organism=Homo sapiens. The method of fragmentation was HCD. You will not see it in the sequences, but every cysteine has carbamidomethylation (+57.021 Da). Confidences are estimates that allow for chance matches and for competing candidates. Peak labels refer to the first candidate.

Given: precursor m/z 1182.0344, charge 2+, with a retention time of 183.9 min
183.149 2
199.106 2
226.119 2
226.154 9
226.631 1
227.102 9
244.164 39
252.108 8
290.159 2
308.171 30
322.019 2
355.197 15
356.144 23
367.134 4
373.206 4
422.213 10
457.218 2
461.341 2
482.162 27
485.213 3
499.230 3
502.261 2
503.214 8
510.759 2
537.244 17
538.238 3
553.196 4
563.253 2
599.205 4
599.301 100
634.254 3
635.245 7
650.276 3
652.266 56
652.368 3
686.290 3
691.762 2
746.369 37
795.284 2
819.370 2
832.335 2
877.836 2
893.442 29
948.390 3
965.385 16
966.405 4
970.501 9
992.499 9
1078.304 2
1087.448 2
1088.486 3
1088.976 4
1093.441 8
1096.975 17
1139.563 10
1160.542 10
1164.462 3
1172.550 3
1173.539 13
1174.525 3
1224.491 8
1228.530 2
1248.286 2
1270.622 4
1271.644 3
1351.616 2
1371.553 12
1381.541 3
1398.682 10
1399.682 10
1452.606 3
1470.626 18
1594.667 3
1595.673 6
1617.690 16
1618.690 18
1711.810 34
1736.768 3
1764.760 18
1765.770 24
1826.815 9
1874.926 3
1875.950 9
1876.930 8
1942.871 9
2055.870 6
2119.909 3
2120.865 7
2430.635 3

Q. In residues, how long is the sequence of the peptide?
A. 20 amino acid residues.

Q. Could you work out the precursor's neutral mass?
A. 2362.054 Da, from (m/z − 1.00728) × 2.

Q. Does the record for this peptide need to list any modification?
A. No reportable modification.

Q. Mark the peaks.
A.
244.164: y2 +PK
373.206: y3 +E
502.261: y4 +E
599.301: y5 +P
746.369: y6 +F
893.442: y7 +F
992.499: y8 +V
1139.563: y9 +F
1270.622: y10 +M
1398.682: y11 +Q
1711.810: y14 +PTD
1826.815: y15 +D
2055.870: y17 +ND
1096.975: y18^2+ +H
308.171: b3 +VAH
422.213: b4 +N
537.244: b5 +D
652.266: b6 +D
965.385: b9 +PTD
1093.441: b10 +Q
1224.491: b11 +M
1371.553: b12 +F
686.290: b12^2+
1470.626: b13 +V
1617.690: b14 +F
1764.760: b15 +F
2119.909: b18 +PEE
226.154: y2-H2O
355.197: y3-H2O
1088.486: y18-NH3^2+
290.159: b3-H2O
634.254: b6-H2O
635.245: b6-NH3
1452.606: b13-H2O
1736.768: a15
1173.539: p-NH3^2+
199.106: internal-PT
227.102: internal-PE
252.108: internal-HN
356.144: internal-PEE
367.134: internal-HND
482.162: internal-HNDD
503.214: internal-FPEE
1399.682: y11 isotope
1618.690: b14 isotope
1765.770: b15 isotope

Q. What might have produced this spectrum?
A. VAHNDDPTDQMFVFFPEEPK - 99%

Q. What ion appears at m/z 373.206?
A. For m/z 373.206, the assignment is y3: the last 3 residues (EPK), charge 1+.

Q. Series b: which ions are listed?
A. b3, b4, b5, b6, b9, b10, b11, b12, b13, b14, b15 and b18.

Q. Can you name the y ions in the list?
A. y2, y3, y4, y5, y6, y7, y8, y9, y10, y11, y14, y15, y17 and y18.

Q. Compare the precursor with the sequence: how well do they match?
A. m/z calculated: 1182.0361. Resulting error: -1.4 ppm.